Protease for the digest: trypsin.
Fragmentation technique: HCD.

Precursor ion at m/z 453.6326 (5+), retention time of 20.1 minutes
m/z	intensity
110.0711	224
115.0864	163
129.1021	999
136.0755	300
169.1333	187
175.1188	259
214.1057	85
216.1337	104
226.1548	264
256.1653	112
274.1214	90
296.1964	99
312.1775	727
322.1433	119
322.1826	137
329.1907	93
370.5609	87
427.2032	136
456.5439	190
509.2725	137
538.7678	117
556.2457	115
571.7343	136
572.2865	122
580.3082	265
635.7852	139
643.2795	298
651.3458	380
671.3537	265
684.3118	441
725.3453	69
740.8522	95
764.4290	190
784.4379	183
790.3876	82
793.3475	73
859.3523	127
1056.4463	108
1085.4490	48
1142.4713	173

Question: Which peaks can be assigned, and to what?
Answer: imm(H) at 110.0711 | y(1) at 175.1188 | y(3)++ at 214.1057 | int(SK) at 216.1337 | int(KP) at 226.1548 | b(2) at 274.1214 | int(PVV) at 296.1964 | y(2) at 312.1775 | y(5)++ at 322.1433 | y(3) at 427.2032 | y(12)+++ at 456.5439 | int(PKGPE) at 509.2725 | y(4) at 556.2457 | y(10)++ at 571.7343 | y(11)++ at 635.7852 | y(5) at 643.2795 | y(12)++ at 684.3118 | y(13)++ at 740.8522 | b(7) at 784.4379 | y(14)++ at 790.3876 | y(7) at 859.3523 | y(9) at 1085.4490 | y(10) at 1142.4713

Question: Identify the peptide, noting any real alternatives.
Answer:
1. IC(+57.02)SKPVVLPKGPESESEDHR (0.99)

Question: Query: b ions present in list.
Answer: b2 and b7.

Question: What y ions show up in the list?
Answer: y1, y2, y3, y4, y5, y7, y9, y10, y11, y12, y13 and y14.